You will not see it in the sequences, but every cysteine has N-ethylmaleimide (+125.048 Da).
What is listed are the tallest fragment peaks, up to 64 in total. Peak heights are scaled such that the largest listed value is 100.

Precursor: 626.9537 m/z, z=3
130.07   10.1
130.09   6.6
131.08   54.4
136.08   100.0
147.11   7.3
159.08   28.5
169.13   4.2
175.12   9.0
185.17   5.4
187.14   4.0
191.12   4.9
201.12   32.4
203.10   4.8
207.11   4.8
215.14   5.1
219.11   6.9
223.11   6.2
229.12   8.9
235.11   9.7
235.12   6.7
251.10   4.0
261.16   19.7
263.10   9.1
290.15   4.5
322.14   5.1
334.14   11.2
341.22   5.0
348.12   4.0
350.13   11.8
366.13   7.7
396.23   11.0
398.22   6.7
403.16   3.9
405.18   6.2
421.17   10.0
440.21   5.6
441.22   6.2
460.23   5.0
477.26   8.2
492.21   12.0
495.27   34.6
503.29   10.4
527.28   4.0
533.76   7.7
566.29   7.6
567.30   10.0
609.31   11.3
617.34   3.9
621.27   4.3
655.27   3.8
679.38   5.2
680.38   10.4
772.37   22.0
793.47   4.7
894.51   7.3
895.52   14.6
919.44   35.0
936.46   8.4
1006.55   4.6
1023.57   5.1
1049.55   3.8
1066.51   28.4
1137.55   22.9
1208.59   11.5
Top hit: SAYSDFAAFFYNPHGGK (0.99)
Modified residues: none
Chemical formula: C89H115N21O25
Theoretical neutral mass: 1877.8373 Da
Precursor error: +1.0 ppm
Matched intensity: 68%
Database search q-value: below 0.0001
Organism: Drosophila melanogaster
Observed mass: 1877.839 Da
Residues whose order the peaks leave open: S1-A2, S4-F6
Peaks accounted for: 130.09 = y1-NH3 | 131.08 = y3++ | 136.08 = imm(Y) | 147.11 = y1 | 159.08 = b2 | 191.12 = int FA-CO | 207.11 = int AY-CO | 219.11 = int FA | 223.11 = int YS-CO | 235.11 = int AY | 235.12 = int PH | 251.10 = int YS | 261.16 = y3 | 263.10 = int DF | 290.15 = int FAA | 322.14 = b3 | 334.14 = int DFA | 348.12 = int YSD-H2O | 350.13 = int SDF | 366.13 = int YSD | 398.22 = y4 | 405.18 = int DFAA | 421.17 = int SDFA | 460.23 = y8++ | 495.27 = y5 | 533.76 = y9++ | 609.31 = y6 | 772.37 = y7 | 919.44 = y8 | 1066.51 = y9 | 1137.55 = y10 | 1208.59 = y11

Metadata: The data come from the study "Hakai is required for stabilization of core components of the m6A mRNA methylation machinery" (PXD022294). The specimen is from Drosophila melanogaster. The sample: strain: S2R+; material: cells; genotype: control knockdown (lacZ dsRNA). The protease used was trypsin. Data were collected with HCD fragmentation on Q Exactive Plus.